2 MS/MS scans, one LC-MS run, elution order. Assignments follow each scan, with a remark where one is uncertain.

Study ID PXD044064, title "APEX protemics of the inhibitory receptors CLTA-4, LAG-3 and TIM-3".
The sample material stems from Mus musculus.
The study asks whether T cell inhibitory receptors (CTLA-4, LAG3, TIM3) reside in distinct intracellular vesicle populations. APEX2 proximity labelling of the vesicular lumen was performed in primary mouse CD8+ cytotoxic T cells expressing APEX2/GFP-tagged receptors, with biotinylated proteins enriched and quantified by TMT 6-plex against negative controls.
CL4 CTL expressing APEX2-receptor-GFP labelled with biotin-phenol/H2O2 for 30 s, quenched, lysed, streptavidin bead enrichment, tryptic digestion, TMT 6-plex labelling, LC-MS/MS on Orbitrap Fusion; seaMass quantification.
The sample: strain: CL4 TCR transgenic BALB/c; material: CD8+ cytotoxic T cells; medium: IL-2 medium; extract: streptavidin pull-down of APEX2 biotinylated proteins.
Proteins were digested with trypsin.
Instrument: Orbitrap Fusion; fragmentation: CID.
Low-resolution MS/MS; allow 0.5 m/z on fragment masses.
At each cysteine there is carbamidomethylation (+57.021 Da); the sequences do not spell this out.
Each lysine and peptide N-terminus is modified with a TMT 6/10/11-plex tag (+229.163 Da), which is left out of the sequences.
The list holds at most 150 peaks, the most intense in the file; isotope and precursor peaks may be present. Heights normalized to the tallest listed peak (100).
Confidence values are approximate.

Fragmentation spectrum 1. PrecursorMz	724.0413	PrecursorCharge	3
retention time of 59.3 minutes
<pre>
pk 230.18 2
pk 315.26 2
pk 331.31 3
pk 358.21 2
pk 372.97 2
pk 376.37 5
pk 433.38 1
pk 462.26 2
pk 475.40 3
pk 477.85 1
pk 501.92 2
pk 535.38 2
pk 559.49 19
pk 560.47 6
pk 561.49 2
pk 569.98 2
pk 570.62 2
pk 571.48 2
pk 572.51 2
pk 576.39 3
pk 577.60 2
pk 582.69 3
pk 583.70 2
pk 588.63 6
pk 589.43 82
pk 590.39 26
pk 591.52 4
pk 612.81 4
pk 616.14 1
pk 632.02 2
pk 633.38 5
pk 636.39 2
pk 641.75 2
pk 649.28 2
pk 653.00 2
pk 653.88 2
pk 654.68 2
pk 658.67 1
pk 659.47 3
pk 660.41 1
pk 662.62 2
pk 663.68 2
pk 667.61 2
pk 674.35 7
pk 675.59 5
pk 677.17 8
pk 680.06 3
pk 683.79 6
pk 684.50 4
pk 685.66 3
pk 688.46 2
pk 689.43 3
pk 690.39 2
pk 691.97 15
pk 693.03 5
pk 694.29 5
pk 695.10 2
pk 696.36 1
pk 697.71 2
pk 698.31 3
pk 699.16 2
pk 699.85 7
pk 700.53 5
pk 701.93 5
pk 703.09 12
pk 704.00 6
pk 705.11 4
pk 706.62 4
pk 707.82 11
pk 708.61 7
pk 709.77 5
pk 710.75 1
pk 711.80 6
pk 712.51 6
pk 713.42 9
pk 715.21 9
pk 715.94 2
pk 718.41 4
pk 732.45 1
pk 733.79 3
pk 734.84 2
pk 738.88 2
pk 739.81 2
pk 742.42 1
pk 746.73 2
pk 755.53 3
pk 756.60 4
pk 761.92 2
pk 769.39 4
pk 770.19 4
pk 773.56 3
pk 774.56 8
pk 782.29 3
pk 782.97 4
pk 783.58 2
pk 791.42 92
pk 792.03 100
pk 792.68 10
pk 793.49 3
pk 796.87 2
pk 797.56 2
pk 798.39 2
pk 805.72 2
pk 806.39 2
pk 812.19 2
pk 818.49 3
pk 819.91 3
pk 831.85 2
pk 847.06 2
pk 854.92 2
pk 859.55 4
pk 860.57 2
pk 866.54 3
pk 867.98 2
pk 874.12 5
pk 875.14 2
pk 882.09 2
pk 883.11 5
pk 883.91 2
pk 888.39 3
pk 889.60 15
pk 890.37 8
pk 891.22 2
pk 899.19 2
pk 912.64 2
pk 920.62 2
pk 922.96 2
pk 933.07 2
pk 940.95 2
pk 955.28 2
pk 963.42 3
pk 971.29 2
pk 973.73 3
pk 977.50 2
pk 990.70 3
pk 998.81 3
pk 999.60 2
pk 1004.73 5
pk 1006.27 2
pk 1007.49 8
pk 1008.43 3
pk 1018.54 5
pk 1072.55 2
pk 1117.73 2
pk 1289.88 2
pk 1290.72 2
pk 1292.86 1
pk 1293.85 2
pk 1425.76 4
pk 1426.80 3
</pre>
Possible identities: {"TCVFEKENDPSVMR": 0.85}
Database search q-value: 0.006
Order not fixed by the main ion series: C2-E5, K6-E7, N8-D9, P10-R14
Interpreted peaks: 331.31 is b1; 589.43 is y5; 677.17 is b7(2+); 818.49 is y7; 866.54 is b5

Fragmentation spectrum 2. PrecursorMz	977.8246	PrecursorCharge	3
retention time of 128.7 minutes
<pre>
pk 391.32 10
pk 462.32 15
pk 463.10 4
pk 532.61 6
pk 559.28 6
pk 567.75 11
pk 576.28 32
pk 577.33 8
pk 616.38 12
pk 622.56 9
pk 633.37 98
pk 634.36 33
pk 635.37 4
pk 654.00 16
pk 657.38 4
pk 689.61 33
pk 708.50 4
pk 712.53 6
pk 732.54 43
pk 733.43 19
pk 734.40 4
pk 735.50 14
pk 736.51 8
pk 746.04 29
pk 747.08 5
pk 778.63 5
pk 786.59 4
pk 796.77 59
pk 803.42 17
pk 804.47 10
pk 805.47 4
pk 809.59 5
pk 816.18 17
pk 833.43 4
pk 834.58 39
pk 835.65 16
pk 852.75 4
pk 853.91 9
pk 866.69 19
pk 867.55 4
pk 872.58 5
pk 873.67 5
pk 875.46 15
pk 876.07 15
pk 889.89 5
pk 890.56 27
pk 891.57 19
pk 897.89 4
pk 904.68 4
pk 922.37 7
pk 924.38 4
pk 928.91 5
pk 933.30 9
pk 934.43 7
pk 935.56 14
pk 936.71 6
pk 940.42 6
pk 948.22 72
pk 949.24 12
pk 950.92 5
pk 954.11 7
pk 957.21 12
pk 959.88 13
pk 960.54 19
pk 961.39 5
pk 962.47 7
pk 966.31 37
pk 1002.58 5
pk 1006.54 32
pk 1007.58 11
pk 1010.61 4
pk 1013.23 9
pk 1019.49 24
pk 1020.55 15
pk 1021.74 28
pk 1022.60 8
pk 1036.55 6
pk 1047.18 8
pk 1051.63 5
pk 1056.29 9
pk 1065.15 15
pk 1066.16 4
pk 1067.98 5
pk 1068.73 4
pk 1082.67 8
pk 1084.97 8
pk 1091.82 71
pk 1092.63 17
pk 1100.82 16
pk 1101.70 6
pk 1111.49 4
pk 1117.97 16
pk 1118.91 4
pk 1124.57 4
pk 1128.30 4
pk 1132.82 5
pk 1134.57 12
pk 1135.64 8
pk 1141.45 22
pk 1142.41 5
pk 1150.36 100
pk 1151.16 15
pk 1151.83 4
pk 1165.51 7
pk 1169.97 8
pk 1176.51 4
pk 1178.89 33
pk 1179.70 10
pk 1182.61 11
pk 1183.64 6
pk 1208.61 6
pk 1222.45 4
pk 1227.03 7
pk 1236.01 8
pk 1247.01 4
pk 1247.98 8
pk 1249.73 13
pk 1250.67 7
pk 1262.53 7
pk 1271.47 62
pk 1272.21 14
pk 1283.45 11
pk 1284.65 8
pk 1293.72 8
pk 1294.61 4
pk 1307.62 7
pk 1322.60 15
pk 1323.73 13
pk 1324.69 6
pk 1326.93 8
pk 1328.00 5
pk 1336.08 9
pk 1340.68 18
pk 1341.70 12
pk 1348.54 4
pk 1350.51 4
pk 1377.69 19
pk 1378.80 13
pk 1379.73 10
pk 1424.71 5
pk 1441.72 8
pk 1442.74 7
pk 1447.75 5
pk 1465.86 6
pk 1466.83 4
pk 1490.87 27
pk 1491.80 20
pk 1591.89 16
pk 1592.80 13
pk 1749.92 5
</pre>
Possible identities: no confident match